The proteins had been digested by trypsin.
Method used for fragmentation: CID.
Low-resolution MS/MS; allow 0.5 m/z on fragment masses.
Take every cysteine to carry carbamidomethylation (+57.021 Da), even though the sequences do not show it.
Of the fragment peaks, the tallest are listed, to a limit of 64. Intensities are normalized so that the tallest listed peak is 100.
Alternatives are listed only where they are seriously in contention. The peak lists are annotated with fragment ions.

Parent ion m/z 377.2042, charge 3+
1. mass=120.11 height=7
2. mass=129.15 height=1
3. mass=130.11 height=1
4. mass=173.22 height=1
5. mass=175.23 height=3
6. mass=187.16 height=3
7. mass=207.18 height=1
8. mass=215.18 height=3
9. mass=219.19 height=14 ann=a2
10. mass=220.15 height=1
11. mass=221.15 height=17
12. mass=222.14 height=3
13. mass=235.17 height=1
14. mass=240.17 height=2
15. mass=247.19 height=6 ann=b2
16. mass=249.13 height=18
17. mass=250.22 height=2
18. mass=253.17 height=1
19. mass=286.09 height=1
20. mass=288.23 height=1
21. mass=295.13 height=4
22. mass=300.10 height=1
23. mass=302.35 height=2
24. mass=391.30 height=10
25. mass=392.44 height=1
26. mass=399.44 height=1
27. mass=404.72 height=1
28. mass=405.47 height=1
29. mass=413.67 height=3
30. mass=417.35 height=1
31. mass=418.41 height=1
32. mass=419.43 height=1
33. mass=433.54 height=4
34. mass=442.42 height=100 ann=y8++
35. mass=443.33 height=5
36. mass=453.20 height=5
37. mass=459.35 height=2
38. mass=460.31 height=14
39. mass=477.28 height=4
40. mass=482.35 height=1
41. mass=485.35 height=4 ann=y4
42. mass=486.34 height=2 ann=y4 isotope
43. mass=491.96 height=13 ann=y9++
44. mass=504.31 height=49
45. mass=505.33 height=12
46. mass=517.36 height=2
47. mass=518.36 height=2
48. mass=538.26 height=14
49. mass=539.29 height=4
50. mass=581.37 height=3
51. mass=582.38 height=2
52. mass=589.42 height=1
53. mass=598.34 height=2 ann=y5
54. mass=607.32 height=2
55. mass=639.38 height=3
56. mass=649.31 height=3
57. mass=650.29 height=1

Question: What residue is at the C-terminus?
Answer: K (lysine).

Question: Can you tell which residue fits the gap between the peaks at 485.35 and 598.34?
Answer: With a residue mass of 113.08, leucine or isoleucine (L/I) matches the gap of 112.99.

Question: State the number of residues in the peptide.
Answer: Length: 10 residues.

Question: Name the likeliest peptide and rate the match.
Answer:
#1 FVGEVLSHNK [0.99]

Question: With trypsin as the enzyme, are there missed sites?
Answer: Missed cleavages: none.

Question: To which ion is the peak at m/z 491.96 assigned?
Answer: m/z 491.96 is due to y9++, that is, the last 9 residues (VGEVLSHNK), charge 2+.